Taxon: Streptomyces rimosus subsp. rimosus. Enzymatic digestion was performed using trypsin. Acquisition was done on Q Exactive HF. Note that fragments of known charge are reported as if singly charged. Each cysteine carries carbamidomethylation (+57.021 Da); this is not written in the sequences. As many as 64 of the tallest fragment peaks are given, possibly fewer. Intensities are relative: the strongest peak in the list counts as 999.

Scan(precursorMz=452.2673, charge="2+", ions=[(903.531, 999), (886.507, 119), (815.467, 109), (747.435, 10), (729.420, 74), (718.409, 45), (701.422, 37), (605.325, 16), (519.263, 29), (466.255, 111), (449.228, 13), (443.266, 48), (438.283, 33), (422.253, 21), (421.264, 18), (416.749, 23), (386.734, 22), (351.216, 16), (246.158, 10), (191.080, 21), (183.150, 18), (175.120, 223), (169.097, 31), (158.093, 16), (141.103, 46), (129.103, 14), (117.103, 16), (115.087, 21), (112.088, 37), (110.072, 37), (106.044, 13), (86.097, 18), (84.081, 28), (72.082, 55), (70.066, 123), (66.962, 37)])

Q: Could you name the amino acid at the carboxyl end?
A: Arginine (R).

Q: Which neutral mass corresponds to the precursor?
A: 902.520 Da, found by subtracting 1.00728 from the m/z and multiplying the difference by 2.

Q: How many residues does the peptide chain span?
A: The peptide is 8 residues long.

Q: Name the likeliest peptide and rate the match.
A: APLRPGHR, probability 95%

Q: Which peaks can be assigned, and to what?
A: 903.531 = precursor, 175.120 = y1, 70.066 = Imm-P, 466.255 = y4, 815.467 = y7-NH3, 729.420 = b7, 443.266 = precursor-H2O++, 141.103 = a2, 718.409 = y6-NH3, 701.422 = a7, 110.072 = Imm-H, 112.088 = Imm-R-NH3, 438.283 = b4, 169.097 = b2, 416.749 = y7++, 86.097 = Imm-L/I, 158.093 = y1-NH3, 605.325 = y5-NH3, 449.228 = y4-NH3